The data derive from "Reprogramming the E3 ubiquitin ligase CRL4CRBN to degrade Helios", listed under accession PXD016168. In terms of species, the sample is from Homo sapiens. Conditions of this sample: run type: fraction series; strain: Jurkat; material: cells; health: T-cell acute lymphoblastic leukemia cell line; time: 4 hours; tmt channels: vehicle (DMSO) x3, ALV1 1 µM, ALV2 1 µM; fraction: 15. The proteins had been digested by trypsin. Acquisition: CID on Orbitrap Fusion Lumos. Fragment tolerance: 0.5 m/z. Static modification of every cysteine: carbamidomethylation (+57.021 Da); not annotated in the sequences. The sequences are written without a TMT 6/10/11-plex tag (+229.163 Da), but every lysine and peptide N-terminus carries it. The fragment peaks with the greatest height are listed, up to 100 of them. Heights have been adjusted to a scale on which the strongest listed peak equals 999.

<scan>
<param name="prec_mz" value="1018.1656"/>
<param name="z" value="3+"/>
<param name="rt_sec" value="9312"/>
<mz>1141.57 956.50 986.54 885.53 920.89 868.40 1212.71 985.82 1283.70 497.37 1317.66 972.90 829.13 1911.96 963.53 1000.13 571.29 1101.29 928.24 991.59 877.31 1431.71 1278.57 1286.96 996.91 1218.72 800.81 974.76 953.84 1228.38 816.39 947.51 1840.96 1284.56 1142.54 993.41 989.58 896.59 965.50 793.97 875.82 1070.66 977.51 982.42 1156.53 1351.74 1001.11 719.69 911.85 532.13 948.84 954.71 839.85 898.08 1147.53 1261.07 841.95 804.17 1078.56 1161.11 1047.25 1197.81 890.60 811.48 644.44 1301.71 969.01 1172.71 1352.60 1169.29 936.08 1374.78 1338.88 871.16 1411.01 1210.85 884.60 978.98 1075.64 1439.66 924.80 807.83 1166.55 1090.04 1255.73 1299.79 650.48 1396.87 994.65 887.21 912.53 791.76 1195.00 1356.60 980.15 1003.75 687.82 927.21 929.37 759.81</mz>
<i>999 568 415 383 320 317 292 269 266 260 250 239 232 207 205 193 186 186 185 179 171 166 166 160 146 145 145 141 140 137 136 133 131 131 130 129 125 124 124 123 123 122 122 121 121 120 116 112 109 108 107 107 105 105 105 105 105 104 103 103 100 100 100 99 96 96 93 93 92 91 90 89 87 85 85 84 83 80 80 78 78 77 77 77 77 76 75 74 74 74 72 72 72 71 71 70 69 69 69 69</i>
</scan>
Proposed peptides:
1. EEESGGGGGSAGLGGPAGLAAPDLGDFPPAGR	99%
Modifications: only the fixed ones
Theoretical neutral mass: 3051.4737 Da
Precursor mass error: +0.4 ppm
Share of listed intensity explained: 45%
Backbone bonds with an ion: 14 of 31
Neutral mass: 3051.475 Da
Residues whose order the peaks leave open: E1-E3, S4-G7, G8-A11, G12-L13, P16-G18, P22-L24, G25-D26, P28-G31
Ions assigned: 497.37 y5 | 571.29 y11 2+ | 644.44 y6 | 687.82 b14 2+ | 811.48 y17 2+ | 816.39 y8 | 829.13 b18 2+ | 839.85 y18 2+ | 868.40 y19 2+ | 885.53 b19 2+ | 920.89 b20 2+ | 947.51 b21-H2O 2+ | 953.84 y21 2+ | 956.50 b21 2+ | 1090.04 y25 2+ | 1141.57 y11 | 1142.54 y11 isotope | 1147.53 b11 | 1212.71 y12 | 1218.72 y29 2+ | 1278.57 b27 2+ | 1283.70 y13 | 1284.56 y13 isotope | 1299.79 b13-H2O | 1317.66 b13 | 1356.60 b14-H2O | 1374.78 b14 | 1396.87 y14 | 1431.71 b15 | 1439.66 b31 2+ | 1840.96 b20 | 1911.96 b21